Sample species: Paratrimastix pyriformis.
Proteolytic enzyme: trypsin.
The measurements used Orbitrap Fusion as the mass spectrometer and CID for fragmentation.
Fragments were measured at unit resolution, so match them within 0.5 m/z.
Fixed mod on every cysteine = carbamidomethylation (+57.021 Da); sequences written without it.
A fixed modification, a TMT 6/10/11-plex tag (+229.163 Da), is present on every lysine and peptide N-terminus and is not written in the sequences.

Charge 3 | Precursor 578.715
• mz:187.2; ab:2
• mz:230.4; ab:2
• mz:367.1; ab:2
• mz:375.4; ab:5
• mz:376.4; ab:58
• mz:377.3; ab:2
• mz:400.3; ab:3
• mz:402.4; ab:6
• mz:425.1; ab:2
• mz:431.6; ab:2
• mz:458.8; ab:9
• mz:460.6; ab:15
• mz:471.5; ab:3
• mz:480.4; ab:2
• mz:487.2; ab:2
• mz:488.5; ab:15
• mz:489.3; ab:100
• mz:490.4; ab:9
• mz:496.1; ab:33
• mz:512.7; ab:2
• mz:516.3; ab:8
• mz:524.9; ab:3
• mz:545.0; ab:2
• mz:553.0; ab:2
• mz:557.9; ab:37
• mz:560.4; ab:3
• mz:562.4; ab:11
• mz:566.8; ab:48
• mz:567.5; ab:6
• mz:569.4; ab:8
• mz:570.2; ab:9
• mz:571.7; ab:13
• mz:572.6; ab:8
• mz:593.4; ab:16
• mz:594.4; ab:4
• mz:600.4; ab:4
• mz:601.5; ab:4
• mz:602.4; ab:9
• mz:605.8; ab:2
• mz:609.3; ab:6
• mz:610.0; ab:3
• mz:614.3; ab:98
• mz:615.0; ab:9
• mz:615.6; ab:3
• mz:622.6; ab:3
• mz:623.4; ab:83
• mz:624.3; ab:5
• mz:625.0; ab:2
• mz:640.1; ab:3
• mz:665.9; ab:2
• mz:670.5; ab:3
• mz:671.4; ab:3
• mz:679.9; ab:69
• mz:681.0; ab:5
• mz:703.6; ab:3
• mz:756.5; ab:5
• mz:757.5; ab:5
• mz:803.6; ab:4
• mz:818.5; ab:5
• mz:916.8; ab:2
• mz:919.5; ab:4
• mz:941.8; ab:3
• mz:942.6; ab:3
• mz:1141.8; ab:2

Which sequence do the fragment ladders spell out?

Precursor neutral mass is 1733.123 Da (m/z 578.715, charge state 3+).

Reading the y ions from the C-terminus, with water plus a proton (19.018) as the start:
y1 376.4: +357.4 = K(+229.16)
y2 489.3: +112.9 = L/I
y3 602.4: +113.1 = L/I
y4 703.6: +101.2 = T
y5 818.5: +114.9 = D
y(n) 1141.8: +323.3 = a gap that may be C(+57.02) + Y, or H + W (this step gives no order)
Going from the last y ion to the whole peptide (MH+): 592.3 = a stretch of undetermined residues

Series: b; read from: N-terminus; start: a proton (1.007):
b1 367.1: +366.1 = H with the terminal +229.16
b2 480.4: +113.3 = L/I
b3 593.4: +113.0 = L/I
b5 803.6: +210.2 = a gap that may be L/I + P (this step gives no order)
b6 916.8: +113.2 = L/I

Putting the steps together: HLL[210.2 Da]LDTLLK. This is not a full sequence. L is written for L/I.

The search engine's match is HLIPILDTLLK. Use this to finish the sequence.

- PI: calculated 210.137, observed 210.2
Total: 1733.122 Da calculated, 1733.123 Da from the precursor.

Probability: 99%
Fragment annotation:
b1: 367.1
y1: 376.4
y1 M+1: 377.3
b5++: 402.4
b6++: 458.8
b2: 480.4
y2: 489.3
y2 M+1: 490.4
b7++: 516.3
b8-H2O++: 557.9
y8-H2O++: 562.4
b8++: 566.8
y8++: 571.7
b3: 593.4
b3 M+1: 594.4
y3: 602.4
b9-H2O++: 614.3
b9++: 623.4
b10++: 679.9
y4: 703.6
b5: 803.6
y5: 818.5
b6: 916.8
y8: 1141.8